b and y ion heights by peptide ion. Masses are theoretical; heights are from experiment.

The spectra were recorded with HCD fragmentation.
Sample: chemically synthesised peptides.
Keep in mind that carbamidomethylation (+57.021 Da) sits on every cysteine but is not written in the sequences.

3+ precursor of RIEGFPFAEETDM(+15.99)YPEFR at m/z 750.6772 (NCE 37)
175.119	20	y1
226.119	2	y3²⁺
274.645	4	y4²⁺
302.166	2	b5²⁺
322.187	26	y2
350.692	11	b6²⁺
399.235	8	b3
451.230	8	y3
456.257	17	b4
459.745	2	b8²⁺
524.267	2	b9²⁺
548.283	62	y4
603.325	100	b5
700.378	5	b6
711.346	27	y5
847.446	37	b7
858.381	9	y6
918.483	26	b8
973.408	7	y7
1047.526	20	b9
1074.456	7	y8
1176.568	9	b10
1332.541	1	y10
1392.643	6	b12

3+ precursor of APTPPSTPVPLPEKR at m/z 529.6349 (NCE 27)
152.111	1	y2²⁺
169.097	12	b2
175.119	3	y1
265.158	11	y4²⁺
270.145	16	b3
303.214	8	y2
367.198	1	b4
370.227	43	y6²⁺
432.257	1	y3
464.250	1	b5
468.287	7	y8²⁺
518.811	2	y9²⁺
529.309	70	y4
551.282	1	b6
562.327	2	y10²⁺
610.854	28	y11²⁺
642.393	6	y5
652.330	35	b7
659.380	100	y12²⁺
709.904	28	y13²⁺
739.446	93	y6
749.383	1	b8
758.430	2	y14²⁺
838.515	2	y7
848.451	28	b9
935.567	8	y8
1058.588	2	b11
1220.700	3	y11

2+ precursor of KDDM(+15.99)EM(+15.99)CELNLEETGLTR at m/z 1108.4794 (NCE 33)
175.119	58	y1
244.129	25	b2
276.167	36	y2
359.156	65	b3
389.251	13	y3
446.272	53	y4
506.192	7	b4
547.320	100	y5
635.234	25	b5
676.362	87	y6
782.270	4	b6
805.405	85	y7
918.489	70	y8
1032.532	95	y9
1071.343	7	b8
1145.616	62	y10
1184.427	6	b9
1274.659	30	y11
1298.470	3	b10
1434.689	22	y12

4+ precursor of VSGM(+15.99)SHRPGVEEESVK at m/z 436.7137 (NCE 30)
147.113	28	y1
187.108	3	b2
246.181	4	y2
333.213	6	y3
451.897	4	y12³⁺
462.256	4	y4
463.219	4	b9²⁺
487.245	9	y9²⁺
500.909	10	y13³⁺
519.916	21	y14³⁺
548.926	100	y15³⁺
565.296	9	y10²⁺
577.275	4	b11²⁺
591.298	4	y5
633.826	10	y11²⁺
677.341	33	y12²⁺
720.341	4	y6
973.484	4	y9

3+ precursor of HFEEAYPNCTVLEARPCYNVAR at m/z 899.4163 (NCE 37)
175.119	28	y1
246.156	2	y2
285.135	66	b2
345.224	2	y3
414.177	10	b3
543.220	13	b4
553.780	21	y9²⁺
614.257	16	b5
724.377	3	y12²⁺
777.320	12	b6
854.917	4	y14²⁺
879.414	32	y7
911.938	8	y15²⁺
960.464	100	y16²⁺
1041.996	28	y17²⁺
1077.515	32	y18²⁺
1106.552	4	y9
1142.036	31	y19²⁺
1206.557	51	y20²⁺
1280.091	26	y21²⁺

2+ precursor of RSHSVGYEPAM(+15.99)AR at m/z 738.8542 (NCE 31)
175.119	36	y1
244.140	11	b2
246.156	10	y2
381.199	10	b3
468.231	7	b4
507.244	10	b9²⁺
542.762	8	b10²⁺
561.281	47	y5
567.300	11	b5
616.280	7	b11²⁺
617.288	7	y11²⁺
690.324	7	y6
787.385	7	b7
916.427	100	b8
1084.517	9	b10
1320.600	11	y12

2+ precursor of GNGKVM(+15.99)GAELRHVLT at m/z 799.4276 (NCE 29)
172.072	12	b2
229.093	9	b3
357.188	10	b4
456.257	57	b5
469.277	14	y4
603.292	14	b6
633.822	23	b12²⁺
683.356	88	b13²⁺
685.385	18	y12²⁺
713.895	29	y13²⁺
738.462	41	y6
739.898	100	b14²⁺
867.505	20	y7
938.542	11	y8
995.563	56	y9
1142.599	56	y10
1241.667	42	y11

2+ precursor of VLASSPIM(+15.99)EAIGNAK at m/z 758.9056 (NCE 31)
147.113	13	y1
213.160	100	b2
218.150	10	y2
284.197	34	b3
371.229	6	b4
389.214	32	y4
481.752	7	y9²⁺
502.298	16	y5
530.279	83	y10²⁺
573.336	21	y6
573.795	22	y11²⁺
702.378	19	y7
849.413	31	y8
944.476	6	b9
962.498	9	y9
1059.550	88	y10
1128.597	5	b11
1146.582	26	y11
1233.614	33	y12
1304.651	29	y13